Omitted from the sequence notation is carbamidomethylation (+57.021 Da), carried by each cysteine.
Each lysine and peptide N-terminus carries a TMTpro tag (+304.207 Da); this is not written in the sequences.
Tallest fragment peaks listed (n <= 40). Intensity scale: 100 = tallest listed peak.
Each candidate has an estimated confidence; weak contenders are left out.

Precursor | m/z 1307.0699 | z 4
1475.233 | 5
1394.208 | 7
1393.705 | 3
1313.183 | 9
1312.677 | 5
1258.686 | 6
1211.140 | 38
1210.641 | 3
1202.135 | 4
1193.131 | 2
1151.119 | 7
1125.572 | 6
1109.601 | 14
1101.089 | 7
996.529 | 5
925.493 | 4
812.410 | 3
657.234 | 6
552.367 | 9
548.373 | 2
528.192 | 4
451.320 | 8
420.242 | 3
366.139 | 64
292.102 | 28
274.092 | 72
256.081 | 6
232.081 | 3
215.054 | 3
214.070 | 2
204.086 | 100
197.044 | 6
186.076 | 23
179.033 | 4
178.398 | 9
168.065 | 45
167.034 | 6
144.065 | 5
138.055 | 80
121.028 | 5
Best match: DASSFLAEWQNITK carrying about 3007 Da of N-glycan of unsettled composition
Confidence: very likely
Neutral mass: 5224.250 Da
Identified fragments:
204.086 HexNAc
138.055 HexNAc fragment
274.092 NeuAc-H2O
366.139 HexHexNAc
168.065 HexNAc-2H2O
1211.140 Y1^2
292.102 NeuAc
186.076 HexNAc-H2O
1109.601 Y0^2
1313.183 Y2^2 13C
552.367 y(2)
451.320 y(1)
1394.208 Y3^2 13C
1125.572 b(8)
657.234 HexHexNAcNeuAc
1312.677 Y2^2
144.065 HexNAc fragment
996.529 b(7)
528.192 Hex2HexNAc
925.493 b(6)
420.242 b(1)
1393.705 Y3^2
812.410 b(5)

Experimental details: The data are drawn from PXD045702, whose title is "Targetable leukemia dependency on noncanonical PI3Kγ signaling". The sample under study is from Homo sapiens. Sample details: extract: phosphopeptide enrichment (Fe-NTA). Digestion enzyme: trypsin. Setup: Orbitrap Fusion Lumos, HCD.